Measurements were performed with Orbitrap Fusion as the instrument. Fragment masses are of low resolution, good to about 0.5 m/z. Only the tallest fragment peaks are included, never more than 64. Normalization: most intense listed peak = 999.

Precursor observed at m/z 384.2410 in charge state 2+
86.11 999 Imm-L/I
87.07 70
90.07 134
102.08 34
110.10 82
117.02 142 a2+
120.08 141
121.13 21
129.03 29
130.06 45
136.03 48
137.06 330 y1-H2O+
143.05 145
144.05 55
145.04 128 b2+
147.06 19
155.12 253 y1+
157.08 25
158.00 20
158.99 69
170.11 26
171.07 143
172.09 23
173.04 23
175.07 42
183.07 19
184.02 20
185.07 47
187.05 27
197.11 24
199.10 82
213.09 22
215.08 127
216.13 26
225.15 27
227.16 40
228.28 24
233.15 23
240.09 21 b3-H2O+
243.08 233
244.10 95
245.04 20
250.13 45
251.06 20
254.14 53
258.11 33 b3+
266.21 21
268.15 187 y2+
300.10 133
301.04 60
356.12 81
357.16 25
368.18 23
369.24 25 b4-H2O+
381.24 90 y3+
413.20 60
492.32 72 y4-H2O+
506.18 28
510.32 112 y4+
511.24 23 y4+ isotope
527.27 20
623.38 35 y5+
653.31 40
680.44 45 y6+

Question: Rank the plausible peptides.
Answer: SGLELLK[Label:13C(6)15N(2)]
Posterior probability: 99%
Could also be: none

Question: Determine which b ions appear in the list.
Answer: b2 and b3.

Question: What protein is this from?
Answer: Sister chromatid cohesion protein PDS5 homolog A (PDS5A, Q29RF7), residues 658 to 664.

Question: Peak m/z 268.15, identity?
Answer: m/z 268.15, ion y2+, the last 2 residues (LK), charge 1+.

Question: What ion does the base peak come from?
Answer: For m/z 86.11, the assignment is Imm-L/I: the immonium ion of leucine or isoleucine.